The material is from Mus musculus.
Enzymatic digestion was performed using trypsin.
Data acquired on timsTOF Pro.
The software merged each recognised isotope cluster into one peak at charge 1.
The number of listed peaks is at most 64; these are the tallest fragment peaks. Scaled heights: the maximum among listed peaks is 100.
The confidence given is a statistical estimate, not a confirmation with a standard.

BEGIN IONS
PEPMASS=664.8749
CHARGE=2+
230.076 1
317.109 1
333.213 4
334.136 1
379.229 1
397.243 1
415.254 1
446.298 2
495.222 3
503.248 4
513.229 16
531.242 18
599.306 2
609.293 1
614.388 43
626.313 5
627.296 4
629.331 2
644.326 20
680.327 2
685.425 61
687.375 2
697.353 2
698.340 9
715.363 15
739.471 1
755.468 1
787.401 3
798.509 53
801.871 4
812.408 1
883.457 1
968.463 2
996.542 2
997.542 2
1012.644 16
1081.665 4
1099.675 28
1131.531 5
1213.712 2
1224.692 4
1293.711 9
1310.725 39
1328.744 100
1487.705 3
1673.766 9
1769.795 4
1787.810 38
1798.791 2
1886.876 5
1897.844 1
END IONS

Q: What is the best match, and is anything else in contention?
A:
1. DNSK(+86.04)LAPALSVK | strong, 90%

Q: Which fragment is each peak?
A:
m/z 333.213: y3
m/z 446.298: y4
m/z 614.388: y6
m/z 685.425: y7
m/z 798.509: y8
m/z 1012.644: y9
m/z 1099.675: y10
m/z 1213.712: y11
m/z 230.076: b2
m/z 317.109: b3
m/z 531.242: b4
m/z 644.326: b5
m/z 715.363: b6
m/z 812.408: b7
m/z 883.457: b8
m/z 996.542: b9
m/z 1081.665: y10-H2O
m/z 513.229: b4-H2O
m/z 626.313: b5-H2O
m/z 627.296: b5-NH3
m/z 697.353: b6-H2O
m/z 698.340: b6-NH3
m/z 503.248: a4
m/z 1328.744: prec
m/z 397.243: int(SK(+86.04)L-H2O)
m/z 415.254: int(SK(+86.04)L)